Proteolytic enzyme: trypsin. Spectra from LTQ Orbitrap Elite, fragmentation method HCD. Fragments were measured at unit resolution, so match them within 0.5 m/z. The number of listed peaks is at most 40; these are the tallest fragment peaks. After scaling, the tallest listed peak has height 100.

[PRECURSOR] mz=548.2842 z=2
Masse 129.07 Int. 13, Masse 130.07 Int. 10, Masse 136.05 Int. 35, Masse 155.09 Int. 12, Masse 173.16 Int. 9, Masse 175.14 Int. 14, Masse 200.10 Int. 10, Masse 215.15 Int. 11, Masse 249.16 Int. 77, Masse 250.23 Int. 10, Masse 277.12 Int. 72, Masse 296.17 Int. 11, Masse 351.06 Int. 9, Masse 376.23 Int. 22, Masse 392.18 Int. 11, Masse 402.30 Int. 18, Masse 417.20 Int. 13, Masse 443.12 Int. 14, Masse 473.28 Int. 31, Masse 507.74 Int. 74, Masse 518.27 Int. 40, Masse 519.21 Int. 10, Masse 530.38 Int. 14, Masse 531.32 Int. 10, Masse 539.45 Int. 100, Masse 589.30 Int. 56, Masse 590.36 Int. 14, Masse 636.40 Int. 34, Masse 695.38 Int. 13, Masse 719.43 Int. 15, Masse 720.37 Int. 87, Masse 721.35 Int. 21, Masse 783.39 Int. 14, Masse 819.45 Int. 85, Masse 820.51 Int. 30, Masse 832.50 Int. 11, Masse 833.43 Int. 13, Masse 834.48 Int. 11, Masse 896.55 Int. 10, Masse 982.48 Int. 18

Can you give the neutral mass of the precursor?
Computed: 1094.554 Da. Method: (m/z − 1.00728) × 2.

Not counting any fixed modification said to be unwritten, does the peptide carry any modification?
Yes. The peptide carries the following: oxidation on M4.

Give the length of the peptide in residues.
Length: 9 residues.

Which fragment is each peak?
175.14 -> y1 +R | 402.30 -> y3 +LN | 473.28 -> y4 +A | 636.40 -> y5 +Y | 783.39 -> y6 +M[+15.9949] | 392.18 -> y6++ | 896.55 -> y7 +L | 200.10 -> b2 +QA | 296.17 -> b3-NH3 | 443.12 -> b4-NH3 | 539.45 -> parent-H2O++ | 136.05 -> imm Y

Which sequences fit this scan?
  QALM[+15.9949]YALNR	98%